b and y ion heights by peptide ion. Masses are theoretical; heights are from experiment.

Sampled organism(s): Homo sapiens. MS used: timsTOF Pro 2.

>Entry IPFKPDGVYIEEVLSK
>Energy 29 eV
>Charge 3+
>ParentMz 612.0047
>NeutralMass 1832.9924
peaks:
1017.540   999 b9;
704.383   902 y6;
854.477   835 b8;
509.274   818 b9²⁺;
738.901   749 y13²⁺;
980.530   715 y8;
812.435   693 y14²⁺;
860.961   624 y15²⁺;
575.340   573 y5;
817.467   568 y7;
744.393   556 b13²⁺;
211.144   511 b2;
446.297   471 y4;
347.229   460 y3;
755.409   255 b7;
490.769   131 y8²⁺;
1136.620   125 y10
$$$$

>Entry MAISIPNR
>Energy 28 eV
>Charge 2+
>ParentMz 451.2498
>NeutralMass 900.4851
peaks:
386.215   999 y3;
699.415   758 y6;
770.452   594 y7;
499.299   500 y4;
586.331   405 y5
$$$$

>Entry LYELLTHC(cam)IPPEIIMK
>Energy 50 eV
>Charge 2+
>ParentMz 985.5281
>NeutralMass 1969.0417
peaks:
519.281   999 b4;
827.470   809 y7;
1143.587   735 b9;
1693.902   710 y14;
870.472   694 b7;
1338.691   644 y11;
406.197   636 b3;
391.237   570 y3;
730.417   553 y6;
1030.503   537 b8;
1100.584   371 y9;
733.413   281 b6
$$$$